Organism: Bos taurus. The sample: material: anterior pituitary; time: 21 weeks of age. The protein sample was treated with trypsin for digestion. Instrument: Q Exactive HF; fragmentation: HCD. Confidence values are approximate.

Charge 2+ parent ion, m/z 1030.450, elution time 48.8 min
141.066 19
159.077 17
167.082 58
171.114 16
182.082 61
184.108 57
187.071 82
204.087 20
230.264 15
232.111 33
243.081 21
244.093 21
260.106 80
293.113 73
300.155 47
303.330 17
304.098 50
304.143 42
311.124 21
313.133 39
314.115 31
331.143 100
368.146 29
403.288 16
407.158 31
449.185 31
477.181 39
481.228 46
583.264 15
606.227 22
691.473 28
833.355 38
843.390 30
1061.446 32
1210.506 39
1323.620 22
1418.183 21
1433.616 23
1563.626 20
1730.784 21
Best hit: QMAYENLNDKDQELGEY
How sure: 0.99
Lower-ranked matches: none
Mods: none
Chemical formula: C87H130N22O34S
Monoisotopic mass: 2058.8841 Da
Share of listed intensity explained: 65%
Backbone bonds with an ion: 7 of 16
Protein: Secretogranin-2 (SCG2, P20616)
Precursor neutral mass: 2058.885 Da
Termini: one end was not made by the enzyme
Ions assigned: y1 = 182.082, y2 = 311.124, y3 = 368.146, y4 = 481.228, y11 = 1323.620, b2 = 260.106, b3 = 331.143, y2-H2O = 293.113, b2-NH3 = 243.081, b3-H2O = 313.133, b3-NH3 = 314.115, b4-NH3 = 477.181, b5-NH3 = 606.227, b7-NH3 = 833.355, b9-H2O = 1061.446, b12-NH3 = 1433.616, a2 = 232.111, internal-GE-CO = 159.077, internal-LG = 171.114, internal-GE = 187.071, internal-EN = 244.093, internal-ELG = 300.155, internal-YEN = 407.158